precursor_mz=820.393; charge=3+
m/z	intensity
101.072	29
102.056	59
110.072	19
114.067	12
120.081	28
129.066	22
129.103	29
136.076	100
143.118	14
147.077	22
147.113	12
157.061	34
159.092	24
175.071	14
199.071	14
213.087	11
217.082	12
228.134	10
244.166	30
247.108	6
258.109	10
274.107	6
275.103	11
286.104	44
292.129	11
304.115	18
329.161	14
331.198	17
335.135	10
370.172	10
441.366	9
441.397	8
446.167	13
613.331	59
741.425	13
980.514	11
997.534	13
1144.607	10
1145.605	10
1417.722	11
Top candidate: SSEYQGNYLSWFQQKPGQSPK
Confidence: 99%
Modifications: none | Cleavages seen: 10 of 20 | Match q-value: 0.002 | Protein match: Ig-like domain-containing protein (A0ABK0L243) | Location: 51-71 | Organism: Rattus norvegicus | Precursor neutral mass: 2458.157 Da | Specificity: one end was not made by the enzyme | Residues whose order the peaks leave open: Y4-L9, S10-W11, P16-Q18
Assigned peaks: 101.07 -> imm(Q); 102.06 -> imm(E); 120.08 -> imm(F); 129.10 -> y1-H2O; 136.08 -> imm(Y); 147.08 -> a2; 147.11 -> y1; 157.06 -> b2-H2O; 159.09 -> imm(W); 175.07 -> b2; 199.07 -> internal SE-H2O; 217.08 -> internal SE; 244.17 -> y2; 286.10 -> b3-H2O; 292.13 -> internal YQ; 304.12 -> b3; 331.20 -> y3; 335.14 -> internal GNY; 370.17 -> internal PGQS; 613.33 -> y6; 741.43 -> y7; 980.51 -> y9-NH3; 997.53 -> y9; 1144.61 -> y10; 1145.61 -> y10 isotope; 1417.72 -> y12

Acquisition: The material is from Rattus norvegicus. Experimental condition: method: nanoLC-MS/MS, data-dependent acquisition, label-free. Peptides were generated by digestion with trypsin.